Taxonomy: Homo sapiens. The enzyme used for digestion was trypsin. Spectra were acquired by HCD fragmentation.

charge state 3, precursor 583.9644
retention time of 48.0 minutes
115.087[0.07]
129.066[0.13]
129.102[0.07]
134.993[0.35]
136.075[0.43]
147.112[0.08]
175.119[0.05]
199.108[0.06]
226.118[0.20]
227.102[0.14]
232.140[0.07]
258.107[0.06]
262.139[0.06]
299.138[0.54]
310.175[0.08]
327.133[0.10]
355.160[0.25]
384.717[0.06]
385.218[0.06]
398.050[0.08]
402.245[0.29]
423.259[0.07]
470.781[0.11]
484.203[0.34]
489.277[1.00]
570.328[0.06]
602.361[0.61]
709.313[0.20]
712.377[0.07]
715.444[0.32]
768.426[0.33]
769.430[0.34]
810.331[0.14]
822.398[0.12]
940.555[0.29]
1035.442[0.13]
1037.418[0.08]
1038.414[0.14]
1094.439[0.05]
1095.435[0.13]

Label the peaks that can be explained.
136.075 → imm(Y)
175.119 → y_1
199.108 → int. PE-CO
226.118 → int. PQ
227.102 → int. PE
232.140 → y_2
258.107 → int. EQ
299.138 → a_2
327.133 → b_2
355.160 → int. PEQ
385.218 → y_4-NH3
402.245 → y_4
470.781 → y_9²⁺
484.203 → int. PEQE
489.277 → y_5
602.361 → y_6
709.313 → int. PEQEPQ
712.377 → y_13²⁺
715.444 → y_7
810.331 → b_6
940.555 → y_9
1035.442 → b_8

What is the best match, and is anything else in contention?
YYPEQEPQLLSGIGR (high)